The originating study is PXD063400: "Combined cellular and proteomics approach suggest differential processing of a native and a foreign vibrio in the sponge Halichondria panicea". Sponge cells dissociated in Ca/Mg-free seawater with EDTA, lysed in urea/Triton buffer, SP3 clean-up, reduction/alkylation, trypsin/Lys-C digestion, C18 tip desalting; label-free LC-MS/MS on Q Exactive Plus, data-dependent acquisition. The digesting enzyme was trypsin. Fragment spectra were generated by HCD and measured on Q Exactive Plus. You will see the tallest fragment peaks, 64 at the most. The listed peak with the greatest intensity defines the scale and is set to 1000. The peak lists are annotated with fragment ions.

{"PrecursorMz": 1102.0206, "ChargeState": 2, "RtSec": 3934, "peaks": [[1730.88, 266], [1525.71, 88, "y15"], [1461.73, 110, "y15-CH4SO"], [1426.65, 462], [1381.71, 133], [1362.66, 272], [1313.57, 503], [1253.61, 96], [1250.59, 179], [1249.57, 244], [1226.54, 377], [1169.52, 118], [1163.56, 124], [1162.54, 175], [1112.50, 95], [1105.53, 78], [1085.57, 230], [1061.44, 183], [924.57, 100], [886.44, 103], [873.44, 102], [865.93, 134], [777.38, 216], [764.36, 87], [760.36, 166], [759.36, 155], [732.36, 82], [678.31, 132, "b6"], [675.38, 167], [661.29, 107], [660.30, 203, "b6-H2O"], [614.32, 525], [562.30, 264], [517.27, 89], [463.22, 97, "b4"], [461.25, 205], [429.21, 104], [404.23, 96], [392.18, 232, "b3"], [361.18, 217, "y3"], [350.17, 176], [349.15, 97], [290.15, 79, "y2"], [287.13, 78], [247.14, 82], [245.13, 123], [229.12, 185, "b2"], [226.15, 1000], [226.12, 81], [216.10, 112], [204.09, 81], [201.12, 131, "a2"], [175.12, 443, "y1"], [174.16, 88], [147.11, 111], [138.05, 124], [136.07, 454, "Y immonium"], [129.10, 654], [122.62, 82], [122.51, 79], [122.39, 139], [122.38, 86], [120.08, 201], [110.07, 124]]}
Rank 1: DLYANTALSGGTTM[+15.9949]YPGIADR
Match probability: 80%
Observed mass: 2202.027 Da